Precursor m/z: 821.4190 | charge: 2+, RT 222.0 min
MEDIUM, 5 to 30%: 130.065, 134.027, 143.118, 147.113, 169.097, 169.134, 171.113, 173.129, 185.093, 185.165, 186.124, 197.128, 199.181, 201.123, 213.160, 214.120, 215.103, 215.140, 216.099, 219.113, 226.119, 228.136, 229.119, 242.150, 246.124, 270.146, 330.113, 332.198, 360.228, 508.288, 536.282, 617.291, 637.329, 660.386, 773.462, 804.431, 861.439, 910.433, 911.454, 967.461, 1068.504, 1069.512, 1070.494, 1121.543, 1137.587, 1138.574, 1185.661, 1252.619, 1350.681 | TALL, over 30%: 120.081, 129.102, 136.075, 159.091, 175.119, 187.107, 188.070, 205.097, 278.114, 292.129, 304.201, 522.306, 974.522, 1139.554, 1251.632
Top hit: LDGLHPDLIYNVSW
Probability: 0.99
Next best: none
Modified residues: none; Formula: C77H112N18O22; Precursor mass error: +2.2 ppm; Matched intensity: 31%; Bond coverage: 8 of 13; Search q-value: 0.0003; Observed mass: 1640.823 Da; Order not fixed by the main ion series: L1-D2, G3-H5, P6-L8
Assignments:
| m/z | ion |
|---|---|
| 292.129 | y(2) |
| 136.075 | Y immonium |
| 205.097 | y(1) |
| 159.091 | W immonium |
| 974.522 | b(9) |
| 1251.632 | b(11) |
| 1137.587 | b(10) |
| 536.282 | b(5) |
| 861.439 | b(8) |
| 201.123 | a(2) |
| 229.119 | b(2) |
| 508.288 | a(5) |
| 1350.681 | b(12) |

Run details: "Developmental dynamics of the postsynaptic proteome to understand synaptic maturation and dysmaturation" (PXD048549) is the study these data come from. Species listed for the study: Callithrix jacchus and Mus musculus. The sample: health: normal; time: adult; extract: postsynaptic density fraction. Peptides were produced with trypsin as the protease. Acquired on Q Exactive HF-X with HCD.